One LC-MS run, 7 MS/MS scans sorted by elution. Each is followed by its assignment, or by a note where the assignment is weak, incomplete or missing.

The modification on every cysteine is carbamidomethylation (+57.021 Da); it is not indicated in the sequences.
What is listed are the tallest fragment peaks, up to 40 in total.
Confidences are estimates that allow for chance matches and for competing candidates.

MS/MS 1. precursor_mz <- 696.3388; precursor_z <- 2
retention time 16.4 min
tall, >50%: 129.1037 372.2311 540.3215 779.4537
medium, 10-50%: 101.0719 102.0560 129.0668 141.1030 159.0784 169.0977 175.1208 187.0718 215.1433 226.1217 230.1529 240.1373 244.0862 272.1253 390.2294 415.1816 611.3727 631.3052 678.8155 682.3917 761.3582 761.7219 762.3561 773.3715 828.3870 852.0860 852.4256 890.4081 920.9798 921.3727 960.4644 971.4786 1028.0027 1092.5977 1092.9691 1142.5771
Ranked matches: {"GRFEEAAGAAPCR": "85%"}
Precursor error: +15.7 ppm; Cleavages seen: 3 of 12; Protein match: Transducin beta-like protein 2 (TBL2, Q9Y4P3); Protein positions: 324-336; Specificity: one end was not made by the enzyme
Interpreted peaks: 102.0560 [immonium E], 175.1208 [y1], 415.1816 [y3-NH3], 631.3052 [y6], 960.4644 [b10]

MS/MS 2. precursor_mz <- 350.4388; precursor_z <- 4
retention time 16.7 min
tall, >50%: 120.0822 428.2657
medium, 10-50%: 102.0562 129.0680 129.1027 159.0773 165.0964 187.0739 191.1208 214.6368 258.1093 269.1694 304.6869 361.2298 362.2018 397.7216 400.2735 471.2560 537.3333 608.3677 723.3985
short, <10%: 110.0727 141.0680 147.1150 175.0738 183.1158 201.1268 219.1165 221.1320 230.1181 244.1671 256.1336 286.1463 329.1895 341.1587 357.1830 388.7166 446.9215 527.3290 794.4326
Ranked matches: {"AGEVTFADAHRPK": "99%"}
Precursor error: +14.9 ppm; Cleavages seen: 11 of 12; Protein match: Serine/arginine-rich splicing factor 5 (SRSF5, Q13243); Protein positions: 131-143; Specificity: one end was not made by the enzyme
Interpreted peaks: 102.0562 [immonium E], 110.0727 [immonium H], 120.0822 [immonium F], 129.0680 [b2], 129.1027 [y1-H2O], 147.1150 [y1], 159.0773 [GE-CO internal], 183.1158 [VT-H2O internal], 187.0739 [GE internal], 191.1208 [FA-CO internal], 201.1268 [VT internal], 219.1165 [FA internal], 230.1181 [a3], 244.1671 [y2], 258.1093 [b3], 269.1694 [y4²⁺], 304.6869 [y5²⁺], 357.1830 [b4], 362.2018 [y6²⁺], 388.7166 [y7-H2O²⁺], 397.7216 [y7²⁺], 400.2735 [y3], 471.2560 [y8²⁺], 537.3333 [y4], 608.3677 [y5], 723.3985 [y6], 794.4326 [y7]

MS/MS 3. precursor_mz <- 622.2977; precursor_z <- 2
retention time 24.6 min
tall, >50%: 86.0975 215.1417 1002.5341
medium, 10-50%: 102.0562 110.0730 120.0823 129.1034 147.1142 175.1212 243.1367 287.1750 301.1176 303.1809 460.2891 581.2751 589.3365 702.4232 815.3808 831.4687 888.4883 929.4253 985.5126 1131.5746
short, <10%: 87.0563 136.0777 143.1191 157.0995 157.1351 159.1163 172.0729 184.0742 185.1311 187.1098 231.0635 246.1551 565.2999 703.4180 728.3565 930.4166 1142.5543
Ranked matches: {"GSGLNSFYDQR": "99%"}
Precursor error: +14.4 ppm; Cleavages seen: 5 of 10; Specificity: one end was not made by the enzyme
Interpreted peaks: 86.0975 [immonium L/I], 87.0563 [immonium N], 120.0823 [immonium F], 136.0777 [immonium Y], 175.1212 [y1], 184.0742 [b3-H2O], 303.1809 [y2], 581.2751 [y4], 815.3808 [y6], 929.4253 [y7]

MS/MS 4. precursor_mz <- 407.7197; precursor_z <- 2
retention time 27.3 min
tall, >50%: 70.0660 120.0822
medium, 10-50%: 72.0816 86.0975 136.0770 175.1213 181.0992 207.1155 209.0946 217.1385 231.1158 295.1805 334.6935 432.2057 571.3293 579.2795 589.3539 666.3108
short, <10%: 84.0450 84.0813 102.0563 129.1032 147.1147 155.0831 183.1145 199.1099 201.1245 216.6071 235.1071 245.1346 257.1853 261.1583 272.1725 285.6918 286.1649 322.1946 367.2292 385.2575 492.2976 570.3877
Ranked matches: {"AGDWLPR": "95%"}
Precursor error: +14.1 ppm; Cleavages seen: 4 of 6; Protein match: Alpha-1,3/1,6-mannosyltransferase ALG2 (ALG2, Q9H553); Protein positions: 71-77; Specificity: one end was not made by the enzyme
Interpreted peaks: 70.0660 [immonium P], 86.0975 [immonium L/I], 175.1213 [y1], 272.1725 [y2], 385.2575 [y3], 571.3293 [y4]

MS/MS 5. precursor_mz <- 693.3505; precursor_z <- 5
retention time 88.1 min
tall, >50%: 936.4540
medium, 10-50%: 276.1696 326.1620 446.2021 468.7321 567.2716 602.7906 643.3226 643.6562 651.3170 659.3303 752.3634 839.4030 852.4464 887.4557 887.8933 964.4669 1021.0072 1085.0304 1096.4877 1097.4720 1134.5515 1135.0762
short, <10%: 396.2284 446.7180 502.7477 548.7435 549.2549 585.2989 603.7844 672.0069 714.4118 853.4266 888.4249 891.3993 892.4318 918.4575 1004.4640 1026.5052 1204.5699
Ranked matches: unassigned

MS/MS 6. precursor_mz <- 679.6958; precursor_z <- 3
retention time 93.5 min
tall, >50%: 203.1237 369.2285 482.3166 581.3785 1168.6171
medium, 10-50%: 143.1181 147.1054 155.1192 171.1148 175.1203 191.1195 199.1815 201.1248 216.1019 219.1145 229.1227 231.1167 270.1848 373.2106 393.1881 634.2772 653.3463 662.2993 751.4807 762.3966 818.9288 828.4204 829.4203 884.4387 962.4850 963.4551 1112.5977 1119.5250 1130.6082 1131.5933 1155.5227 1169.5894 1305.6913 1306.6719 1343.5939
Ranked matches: {"IGVMTMVHGDNMGLVLPPR": "99%"}
Precursor error: +14.0 ppm; Cleavages seen: 13 of 18; Protein match: Bifunctional glutamate/proline--tRNA ligase (EPRS1, P07814); Protein positions: 1280-1298; Specificity: one end was not made by the enzyme
Interpreted peaks: 143.1181 [a2], 171.1148 [b2], 175.1203 [y1], 203.1237 [VM-CO internal], 231.1167 [VM internal], 270.1848 [b3], 369.2285 [y3], 482.3166 [y4], 581.3785 [y5], 653.3463 [y12²⁺], 751.4807 [y7], 818.9288 [y15²⁺], 884.4387 [y16²⁺], 962.4850 [y18²⁺], 1155.5227 [b11], 1168.6171 [y11], 1305.6913 [y12], 1343.5939 [b13]

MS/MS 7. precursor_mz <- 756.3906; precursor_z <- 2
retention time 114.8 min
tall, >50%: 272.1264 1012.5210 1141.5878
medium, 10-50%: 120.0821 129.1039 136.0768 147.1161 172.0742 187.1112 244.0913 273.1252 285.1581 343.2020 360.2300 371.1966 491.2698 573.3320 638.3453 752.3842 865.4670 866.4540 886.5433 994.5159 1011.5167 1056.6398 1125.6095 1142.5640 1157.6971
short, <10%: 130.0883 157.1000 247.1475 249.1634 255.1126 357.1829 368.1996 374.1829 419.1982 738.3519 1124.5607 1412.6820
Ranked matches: {"VGDVFELNFMNVK": "99%"}
Precursor error: +11.7 ppm; Cleavages seen: 11 of 12; Protein match: Dolichyl-diphosphooligosaccharide--protein glycosyltransferase subunit 2 (RPN2, P04844); Protein positions: 328-340; Specificity: one end was not made by the enzyme
Interpreted peaks: 120.0821 [immonium F], 129.1039 [a2], 130.0883 [y1-NH3], 147.1161 [y1], 157.1000 [b2], 247.1475 [VF internal], 272.1264 [b3], 343.2020 [y3-NH3], 357.1829 [ELN internal], 360.2300 [y3], 371.1966 [b4], 419.1982 [GDVF internal], 491.2698 [y4], 638.3453 [y5], 752.3842 [y6], 865.4670 [y7], 994.5159 [y8], 1124.5607 [y9-NH3], 1141.5878 [y9], 1412.6820 [y12]

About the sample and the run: Sample source (organism): Homo sapiens. Experimental condition: strain: HK-2; material: cells. Proteins were proteolysed with trypsin. The mass spectrometer used was Q Exactive, with HCD as the fragmentation method.